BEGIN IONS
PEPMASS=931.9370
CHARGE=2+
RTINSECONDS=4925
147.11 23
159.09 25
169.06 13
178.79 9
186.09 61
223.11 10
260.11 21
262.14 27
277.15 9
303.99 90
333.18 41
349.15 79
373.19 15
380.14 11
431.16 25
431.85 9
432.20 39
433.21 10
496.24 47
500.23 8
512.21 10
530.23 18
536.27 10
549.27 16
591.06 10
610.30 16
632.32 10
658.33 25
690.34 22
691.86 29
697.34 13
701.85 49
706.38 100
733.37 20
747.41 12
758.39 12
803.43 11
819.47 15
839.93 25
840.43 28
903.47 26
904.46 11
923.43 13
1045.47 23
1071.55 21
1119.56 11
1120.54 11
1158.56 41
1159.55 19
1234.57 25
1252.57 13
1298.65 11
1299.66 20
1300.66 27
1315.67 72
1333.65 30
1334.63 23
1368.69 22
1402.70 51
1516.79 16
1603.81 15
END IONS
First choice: EDWVVDSEGLTSLPC[Carbamidomethyl]R (confidence 0.99)
Molecular formula: C79H123N21O29S
Theoretical neutral mass: 1861.8516 Da
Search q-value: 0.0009
Organism: Bos taurus
Stretches of unproven order: E1-W3, S7-E8, G9-L10, S12-L13, P14-R16
Fragment annotation:
imm. W 159.09
b3 431.16
y3 432.20
b4-H2O 512.21
b4 530.23
y5 632.32
y6 733.37
y8 903.47
precursor-NH3^2 923.43
y10 1119.56
y11 1234.57
y12 1333.65
Probable co-eluting peptide: GQYISPFHDIPIYADK, 2+, precursor 932.47. Ions: y1 147.11, b2 186.09, y2 262.14, y3 333.18, b3 349.15, b5 549.27, y6 706.38, y7 819.47, y9 1071.55, b10 1158.56, y11 1315.67, b12 1368.69, y12 1402.70

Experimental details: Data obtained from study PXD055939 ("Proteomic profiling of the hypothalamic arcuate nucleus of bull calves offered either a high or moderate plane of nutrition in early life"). Sample species: Bos taurus. The study asks how a high versus moderate plane of nutrition from 2 to 12 weeks of age affects the proteome of the hypothalamic arcuate nucleus in dairy bull calves, in the context of earlier reproductive development. Arcuate nucleus tissue was collected at 12 weeks of age from calves in both diet groups and analysed by label-free proteomics, alongside miRNA and mRNA sequencing. Tissue homogenised with beads, protein extracted and digested with the PreOmics iST kit; peptides in 3% acetonitrile/0.1% formic acid analysed by label-free nanoLC-MS/MS on an M-Class UPLC coupled to a Q Exactive HF-X; MaxQuant/Andromeda search. Conditions of this sample: material: hypothalamic arcuate nucleus. The proteins had been digested by trypsin. The spectra were recorded with HCD fragmentation.